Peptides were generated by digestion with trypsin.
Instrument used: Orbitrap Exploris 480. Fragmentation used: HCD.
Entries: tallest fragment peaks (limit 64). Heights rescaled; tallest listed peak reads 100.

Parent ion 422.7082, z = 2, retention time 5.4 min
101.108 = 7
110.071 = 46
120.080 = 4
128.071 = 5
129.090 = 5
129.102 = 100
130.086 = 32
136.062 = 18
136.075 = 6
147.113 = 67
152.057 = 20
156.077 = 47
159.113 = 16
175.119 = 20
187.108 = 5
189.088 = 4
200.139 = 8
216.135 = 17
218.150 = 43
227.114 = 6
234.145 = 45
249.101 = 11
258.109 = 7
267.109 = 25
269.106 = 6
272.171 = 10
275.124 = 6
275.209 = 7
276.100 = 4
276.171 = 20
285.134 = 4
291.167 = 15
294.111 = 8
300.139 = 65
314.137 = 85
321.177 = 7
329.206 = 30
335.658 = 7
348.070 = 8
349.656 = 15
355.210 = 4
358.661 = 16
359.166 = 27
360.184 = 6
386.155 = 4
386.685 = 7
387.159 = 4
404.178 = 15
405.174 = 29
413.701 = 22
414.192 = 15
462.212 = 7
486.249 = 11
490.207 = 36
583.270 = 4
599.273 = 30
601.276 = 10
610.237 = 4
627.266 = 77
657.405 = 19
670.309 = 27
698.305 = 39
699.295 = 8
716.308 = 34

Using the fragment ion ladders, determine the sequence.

The precursor ion (m/z 422.7082, charge 2+) has a neutral mass of 843.402 Da.

y fragments, read from the C-terminus, starting with one water and one proton (19.018):
y1 147.113: +128.095 = K
y2 218.150: +71.037 = A
y3 355.210: +137.060 = H
y4 486.249: +131.039 = M
y5 601.276: +115.027 = D
The gap from the last y ion to the whole peptide (MH+) is 243.13, which corresponds to perhaps D + K, or R + S (order unknown)

b series read N-terminus first; origin at a proton (1.007):
b(n) 359.166: +358.159 = a stretch that the mass alone does not identify
b(n) 490.207: +131.041 = M
b(n) 627.266: +137.059 = H
b(n) 698.305: +71.039 = A
Step from the last b ion to MH+ less water: 128.09 = K

Together the steps give <gap 243.13>DMHAK, with each open stretch written as its mass.

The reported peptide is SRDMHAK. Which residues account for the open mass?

The gap of 243.13 is SR, calculated 243.133.
The peptide's calculated mass is 843.402 Da.

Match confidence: very high, 99%
Fragment matches:
mz,ion
129.102,y(1)-H2O
314.137,b(5)^2
627.266,b(5)
147.113,y(1)
110.071,H immonium
218.150,y(2)
698.305,b(6)
490.207,b(4)
130.086,y(1)-NH3
599.273,a(5)
670.309,a(6)
359.166,b(3)
413.701,precursor-H2O^2
349.656,b(6)^2
414.192,precursor-NH3^2
486.249,y(4)
601.276,y(5)
200.139,y(2)-H2O
462.212,a(4)
101.108,K immonium
269.106,MH internal
227.114,b(2)-NH3
610.237,b(5)-NH3
355.210,y(3)
583.270,y(5)-H2O